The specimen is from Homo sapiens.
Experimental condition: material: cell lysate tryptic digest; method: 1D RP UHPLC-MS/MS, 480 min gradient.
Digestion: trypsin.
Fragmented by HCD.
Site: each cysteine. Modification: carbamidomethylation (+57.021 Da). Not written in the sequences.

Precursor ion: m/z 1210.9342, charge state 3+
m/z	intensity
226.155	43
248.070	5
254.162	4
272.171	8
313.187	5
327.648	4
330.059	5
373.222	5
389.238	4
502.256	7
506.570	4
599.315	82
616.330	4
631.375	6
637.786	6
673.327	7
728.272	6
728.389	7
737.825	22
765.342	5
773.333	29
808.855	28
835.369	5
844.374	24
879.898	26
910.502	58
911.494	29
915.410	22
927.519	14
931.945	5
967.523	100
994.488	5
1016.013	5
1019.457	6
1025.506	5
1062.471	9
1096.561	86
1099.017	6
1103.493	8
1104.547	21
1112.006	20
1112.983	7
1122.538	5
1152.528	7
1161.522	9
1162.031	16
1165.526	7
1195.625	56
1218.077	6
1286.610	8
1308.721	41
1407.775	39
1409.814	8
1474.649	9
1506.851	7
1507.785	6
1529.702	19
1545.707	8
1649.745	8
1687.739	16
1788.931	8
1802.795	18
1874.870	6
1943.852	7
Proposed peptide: SCLSPKPPQGQEQQGQEDEVVLVEGPTLPETPR selected as M+1 (0.90)
Modifications: only the fixed ones; Chemical formula: C154H249N43O56S; Species: Homo sapiens; Measured neutral mass: 3629.781 Da (M+1 peak)
Explained peaks: {"PK internal": 226.155, "b2": 248.070, "y2-H2O": 254.162, "y2": 272.171, "SPK internal": 313.187, "y3": 373.222, "y4": 502.256, "y5": 599.315, "b6": 673.327, "y8": 910.502, "y9": 967.523, "b19^2+": 1062.471, "y10": 1096.561, "b20-NH3^2+": 1103.493, "b20^2+": 1112.006, "b21-H2O^2+": 1152.528, "b21^2+": 1161.522, "b21^2+ isotope": 1162.031, "y11": 1195.625, "b22^2+": 1218.077, "y12": 1308.721, "y13": 1407.775, "y14": 1506.851}